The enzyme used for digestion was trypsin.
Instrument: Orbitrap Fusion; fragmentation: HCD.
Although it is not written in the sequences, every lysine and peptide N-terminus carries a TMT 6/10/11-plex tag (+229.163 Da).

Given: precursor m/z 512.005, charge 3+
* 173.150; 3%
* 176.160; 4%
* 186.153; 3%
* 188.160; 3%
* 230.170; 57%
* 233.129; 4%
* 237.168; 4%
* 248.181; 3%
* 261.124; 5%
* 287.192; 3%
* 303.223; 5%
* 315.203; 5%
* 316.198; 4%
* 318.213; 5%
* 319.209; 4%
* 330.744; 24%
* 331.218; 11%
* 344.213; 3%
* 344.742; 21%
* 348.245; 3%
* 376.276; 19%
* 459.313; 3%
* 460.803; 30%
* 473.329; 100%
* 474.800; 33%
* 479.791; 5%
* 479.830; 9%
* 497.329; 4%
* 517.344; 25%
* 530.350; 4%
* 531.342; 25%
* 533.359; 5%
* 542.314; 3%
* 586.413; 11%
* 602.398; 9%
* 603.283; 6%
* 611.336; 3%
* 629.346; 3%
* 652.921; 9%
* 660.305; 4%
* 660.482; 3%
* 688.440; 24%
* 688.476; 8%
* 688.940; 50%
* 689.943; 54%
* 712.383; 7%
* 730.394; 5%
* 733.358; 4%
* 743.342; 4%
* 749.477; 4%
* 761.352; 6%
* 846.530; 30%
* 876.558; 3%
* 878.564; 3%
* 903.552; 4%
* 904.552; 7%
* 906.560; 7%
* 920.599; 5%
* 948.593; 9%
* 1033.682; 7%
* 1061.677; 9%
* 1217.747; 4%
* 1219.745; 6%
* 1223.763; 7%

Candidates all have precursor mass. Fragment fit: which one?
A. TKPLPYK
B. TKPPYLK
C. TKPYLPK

TKPYLPK, listed as C. How many b and y ions match? 7 for A, 7 for B and 14 for C.

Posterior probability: 0.99
Fragment annotation: [(376.276, "y1"), (473.329, "y2"), (237.168, "y2++"), (586.413, "y3"), (749.477, "y4"), (846.530, "y5"), (602.398, "y6++"), (331.218, "b1"), (688.476, "b2"), (344.742, "b2++"), (948.593, "b4"), (474.800, "b4++"), (1061.677, "b5"), (531.342, "b5++"), (303.223, "a1"), (660.482, "a2"), (920.599, "a4"), (1033.682, "a5"), (230.170, "tag ion")]